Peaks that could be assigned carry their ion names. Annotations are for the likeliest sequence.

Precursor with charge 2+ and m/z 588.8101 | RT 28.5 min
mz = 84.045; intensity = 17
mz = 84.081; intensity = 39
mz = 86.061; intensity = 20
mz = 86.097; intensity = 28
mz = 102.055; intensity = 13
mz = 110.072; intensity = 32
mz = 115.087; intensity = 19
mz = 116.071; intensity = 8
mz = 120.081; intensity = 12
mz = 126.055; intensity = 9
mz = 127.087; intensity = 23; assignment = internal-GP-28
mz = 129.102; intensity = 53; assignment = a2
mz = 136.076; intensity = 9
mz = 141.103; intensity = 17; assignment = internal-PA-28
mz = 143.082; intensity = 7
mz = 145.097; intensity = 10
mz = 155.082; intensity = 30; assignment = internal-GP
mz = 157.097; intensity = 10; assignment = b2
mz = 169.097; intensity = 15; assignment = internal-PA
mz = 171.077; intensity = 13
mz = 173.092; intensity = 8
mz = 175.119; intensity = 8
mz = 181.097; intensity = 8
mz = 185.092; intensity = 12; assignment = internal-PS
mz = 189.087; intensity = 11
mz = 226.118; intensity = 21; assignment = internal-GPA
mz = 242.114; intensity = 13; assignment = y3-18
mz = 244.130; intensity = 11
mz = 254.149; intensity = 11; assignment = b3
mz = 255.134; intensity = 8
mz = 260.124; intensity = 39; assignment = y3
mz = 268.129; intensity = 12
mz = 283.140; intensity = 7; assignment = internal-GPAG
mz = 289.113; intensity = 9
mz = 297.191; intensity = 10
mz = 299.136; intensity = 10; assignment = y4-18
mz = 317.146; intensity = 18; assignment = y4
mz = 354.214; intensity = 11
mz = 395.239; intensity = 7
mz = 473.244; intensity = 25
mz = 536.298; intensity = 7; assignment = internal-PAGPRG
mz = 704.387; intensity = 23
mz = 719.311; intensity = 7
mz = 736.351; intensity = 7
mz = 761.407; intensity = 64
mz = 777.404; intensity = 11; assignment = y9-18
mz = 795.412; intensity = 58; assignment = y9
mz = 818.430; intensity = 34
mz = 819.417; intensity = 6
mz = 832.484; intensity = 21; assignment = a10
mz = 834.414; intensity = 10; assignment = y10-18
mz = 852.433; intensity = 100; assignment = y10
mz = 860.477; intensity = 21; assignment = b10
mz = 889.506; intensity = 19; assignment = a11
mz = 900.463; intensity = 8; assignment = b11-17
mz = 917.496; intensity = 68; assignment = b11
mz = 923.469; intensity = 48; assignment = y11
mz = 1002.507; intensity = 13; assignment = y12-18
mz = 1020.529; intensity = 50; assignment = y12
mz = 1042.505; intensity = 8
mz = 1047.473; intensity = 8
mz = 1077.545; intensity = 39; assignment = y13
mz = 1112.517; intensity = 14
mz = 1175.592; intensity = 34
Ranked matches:
1. VGPAGPRGPAGPSG, probability 99%
Modifications: none; Molecular formula: C50H81N17O16; Theoretical neutral mass: 1175.6047 Da; Precursor error: +0.8 ppm; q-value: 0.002; Source protein: Collagen alpha-2(I) chain (COL1A2, P08123)

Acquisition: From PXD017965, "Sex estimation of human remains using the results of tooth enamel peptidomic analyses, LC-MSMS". Source species: Homo sapiens. Sample conditions: material: tooth enamel (archaeological remains). Note that the peptides were measured with no protease digestion. Run on Q Exactive.